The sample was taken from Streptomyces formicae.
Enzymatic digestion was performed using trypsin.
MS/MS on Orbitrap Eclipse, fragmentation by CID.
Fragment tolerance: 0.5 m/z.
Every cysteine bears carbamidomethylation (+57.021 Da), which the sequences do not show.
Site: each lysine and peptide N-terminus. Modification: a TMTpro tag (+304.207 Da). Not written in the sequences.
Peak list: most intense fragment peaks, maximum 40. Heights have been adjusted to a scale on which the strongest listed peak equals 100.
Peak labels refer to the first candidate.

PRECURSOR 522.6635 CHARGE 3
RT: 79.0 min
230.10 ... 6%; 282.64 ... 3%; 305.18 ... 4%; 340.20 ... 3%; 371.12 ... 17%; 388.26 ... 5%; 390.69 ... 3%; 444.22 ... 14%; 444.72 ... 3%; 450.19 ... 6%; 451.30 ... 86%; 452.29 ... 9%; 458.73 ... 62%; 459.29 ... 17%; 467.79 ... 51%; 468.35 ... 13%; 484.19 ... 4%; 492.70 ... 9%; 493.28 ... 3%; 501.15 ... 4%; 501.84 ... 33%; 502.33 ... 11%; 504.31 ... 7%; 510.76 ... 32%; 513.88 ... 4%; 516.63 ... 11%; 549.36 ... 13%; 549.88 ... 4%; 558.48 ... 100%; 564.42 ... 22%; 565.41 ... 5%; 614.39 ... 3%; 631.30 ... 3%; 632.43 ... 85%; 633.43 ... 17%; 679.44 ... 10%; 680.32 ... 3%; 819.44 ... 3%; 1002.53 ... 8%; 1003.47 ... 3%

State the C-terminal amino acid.
Lysine, K.

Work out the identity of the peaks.
| m/z | ion |
|---|---|
| 451.30 | y1 |
| 564.42 | y2 |
| 282.64 | y2^2 |
| 679.44 | y3 |
| 340.20 | y3^2 |
| 390.69 | y4^2 |
| 467.79 | y6^2 |
| 632.43 | b3 |
| 444.22 | b6^2 |
| 1002.53 | b7 |
| 501.84 | b7^2 |
| 558.48 | b8^2 |
| 458.73 | y6-H2O^2 |
| 614.39 | b3-H2O |
| 492.70 | b7-H2O^2 |
| 549.36 | b8-H2O^2 |
| 516.63 | prec-H2O^3 |
| 452.29 | y1 isotope |
| 565.41 | y2 isotope |
| 633.43 | b3 isotope |
| 680.32 | y3 isotope |
| 1003.47 | b7 isotope |

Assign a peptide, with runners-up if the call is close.
ITLPGTDLK
How sure: 99%

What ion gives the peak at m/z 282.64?
The signal at m/z 282.64 is annotated y2^2: the last 2 residues (LK), charge 2+.

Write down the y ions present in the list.
y1, y2, y3, y4 and y6.